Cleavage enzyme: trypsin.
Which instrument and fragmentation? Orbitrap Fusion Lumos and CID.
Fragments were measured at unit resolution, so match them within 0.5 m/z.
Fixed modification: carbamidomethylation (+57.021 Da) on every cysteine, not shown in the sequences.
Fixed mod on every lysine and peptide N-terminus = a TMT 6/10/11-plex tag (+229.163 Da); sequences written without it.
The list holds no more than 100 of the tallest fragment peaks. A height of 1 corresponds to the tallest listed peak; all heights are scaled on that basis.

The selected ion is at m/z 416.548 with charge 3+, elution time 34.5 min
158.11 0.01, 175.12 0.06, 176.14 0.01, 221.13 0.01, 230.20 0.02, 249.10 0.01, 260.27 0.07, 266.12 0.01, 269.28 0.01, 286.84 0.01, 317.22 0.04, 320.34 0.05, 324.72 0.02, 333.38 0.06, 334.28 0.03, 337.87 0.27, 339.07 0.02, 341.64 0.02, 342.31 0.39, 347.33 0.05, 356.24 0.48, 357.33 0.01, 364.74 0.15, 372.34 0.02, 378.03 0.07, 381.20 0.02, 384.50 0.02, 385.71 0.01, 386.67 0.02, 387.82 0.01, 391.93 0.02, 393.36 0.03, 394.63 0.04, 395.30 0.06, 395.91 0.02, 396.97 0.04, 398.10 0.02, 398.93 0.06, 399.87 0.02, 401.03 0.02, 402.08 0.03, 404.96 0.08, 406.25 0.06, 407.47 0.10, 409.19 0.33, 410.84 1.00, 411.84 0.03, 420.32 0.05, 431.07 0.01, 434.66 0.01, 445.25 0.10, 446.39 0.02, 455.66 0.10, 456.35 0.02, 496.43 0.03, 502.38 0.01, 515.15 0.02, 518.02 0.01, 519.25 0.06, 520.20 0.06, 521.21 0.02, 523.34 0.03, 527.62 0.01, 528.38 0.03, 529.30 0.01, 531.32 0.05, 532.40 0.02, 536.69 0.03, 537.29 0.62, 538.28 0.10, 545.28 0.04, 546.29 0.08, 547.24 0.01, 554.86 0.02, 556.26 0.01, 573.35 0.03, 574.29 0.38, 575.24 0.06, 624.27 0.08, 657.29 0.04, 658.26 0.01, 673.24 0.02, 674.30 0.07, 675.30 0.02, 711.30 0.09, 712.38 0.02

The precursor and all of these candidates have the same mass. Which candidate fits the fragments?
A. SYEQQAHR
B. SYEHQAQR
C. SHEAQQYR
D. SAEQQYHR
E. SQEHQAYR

Candidate E, SQEHQAYR.

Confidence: confident
Labelled peaks: 175.12: y1 | 317.22: b1 | 337.87: y5++ | 356.24: b4++ | 409.19: y3 | 410.84: p-H2O+++ | 445.25: b2 | 446.39: b2 M+1 | 455.66: b6++ | 537.29: y4 or b7++ | 546.29: a3 | 574.29: b3 | 575.24: b3 M+1 | 674.30: y5 | 675.30: y5 M+1 | 711.30: b4 | 712.38: b4 M+1